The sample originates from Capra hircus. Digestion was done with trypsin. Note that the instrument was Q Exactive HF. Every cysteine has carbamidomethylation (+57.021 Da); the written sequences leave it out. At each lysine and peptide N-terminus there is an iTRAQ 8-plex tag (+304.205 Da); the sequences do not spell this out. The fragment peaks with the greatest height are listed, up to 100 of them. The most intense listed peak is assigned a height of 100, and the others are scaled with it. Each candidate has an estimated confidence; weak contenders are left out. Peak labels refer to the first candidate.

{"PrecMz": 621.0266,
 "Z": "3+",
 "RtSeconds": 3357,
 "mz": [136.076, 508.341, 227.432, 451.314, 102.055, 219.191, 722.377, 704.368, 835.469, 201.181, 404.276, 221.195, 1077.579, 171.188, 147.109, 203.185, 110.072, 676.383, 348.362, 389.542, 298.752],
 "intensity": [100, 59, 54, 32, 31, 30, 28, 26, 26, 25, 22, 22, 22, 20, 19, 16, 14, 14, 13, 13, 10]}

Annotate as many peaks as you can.
451.31 → y1 +K
508.34 → y2 +G
404.28 → b1 +V
722.38 → b4 +CGT
835.47 → b5 +L
1077.58 → b7 +LE
704.37 → b4-H2O
102.06 → immonium E
136.08 → immonium Y

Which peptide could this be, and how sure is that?
VCGTLLEYLGK, probability 0.99

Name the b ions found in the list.
b1, b4, b5 and b7.

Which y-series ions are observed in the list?
y1 and y2.

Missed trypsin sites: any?
Count: 0.

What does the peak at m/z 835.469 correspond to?
That's b5 at m/z 835.469, in other words the first 5 residues (VCGTL), charge 1+.